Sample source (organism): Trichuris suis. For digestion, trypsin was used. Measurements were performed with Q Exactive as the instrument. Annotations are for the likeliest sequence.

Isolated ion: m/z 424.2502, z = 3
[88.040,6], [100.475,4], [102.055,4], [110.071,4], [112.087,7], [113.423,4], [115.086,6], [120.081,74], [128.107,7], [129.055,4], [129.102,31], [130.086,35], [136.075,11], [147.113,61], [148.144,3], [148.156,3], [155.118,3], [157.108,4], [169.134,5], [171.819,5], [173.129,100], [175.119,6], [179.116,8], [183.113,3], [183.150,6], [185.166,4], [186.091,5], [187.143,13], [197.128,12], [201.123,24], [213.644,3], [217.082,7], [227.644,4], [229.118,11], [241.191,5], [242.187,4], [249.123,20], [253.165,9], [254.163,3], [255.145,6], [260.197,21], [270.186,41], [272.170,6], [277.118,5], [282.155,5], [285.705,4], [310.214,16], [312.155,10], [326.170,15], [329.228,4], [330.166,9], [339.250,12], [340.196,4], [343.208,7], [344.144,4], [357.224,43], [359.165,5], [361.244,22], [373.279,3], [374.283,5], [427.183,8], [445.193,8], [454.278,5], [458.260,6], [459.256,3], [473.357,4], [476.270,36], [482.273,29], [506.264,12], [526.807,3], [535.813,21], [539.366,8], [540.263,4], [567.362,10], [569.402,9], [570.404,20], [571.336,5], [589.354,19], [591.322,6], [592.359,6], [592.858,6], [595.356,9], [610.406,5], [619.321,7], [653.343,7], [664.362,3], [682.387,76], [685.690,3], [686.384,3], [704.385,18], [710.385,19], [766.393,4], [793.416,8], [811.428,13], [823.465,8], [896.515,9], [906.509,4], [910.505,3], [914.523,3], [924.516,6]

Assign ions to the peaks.
147.11 → y1
260.20 → y2
361.24 → y3
476.27 → y4
589.35 → y5
704.39 → y6
914.52 → y8
535.81 → y9++
592.36 → y10++
201.12 → b2
357.22 → b3
179.12 → b3++
454.28 → b4
227.64 → b4++
567.36 → b5
682.39 → b6
910.51 → b8
129.10 → y1-H2O
130.09 → y1-NH3
242.19 → y2-H2O
458.26 → y4-H2O
571.34 → y5-H2O
896.52 → y8-H2O
526.81 → y9-H2O++
183.11 → b2-H2O
340.20 → b3-NH3
173.13 → a2
329.23 → a3
539.37 → a5
217.08 → internal-DT
229.12 → internal-LD
254.16 → internal-RP
312.16 → internal-LDT-H2O
326.17 → internal-PLD
330.17 → internal-LDT
344.14 → internal-DLD
445.19 → internal-DLDT
482.27 → internal-RPLD
88.04 → D immonium
112.09 → R-NH3 immonium
592.86 → y10++ iso1

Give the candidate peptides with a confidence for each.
{"SLRPLDLDTIK": "99%"}

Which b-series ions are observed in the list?
b2, b3, b4, b5, b6 and b8.

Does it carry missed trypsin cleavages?
No.

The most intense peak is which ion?
For m/z 173.129, the assignment is a2: the first 2 residues (SL), charge 1+, minus CO.

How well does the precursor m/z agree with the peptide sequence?
The deviation from the calculated m/z of 424.2504 is -0.4 ppm.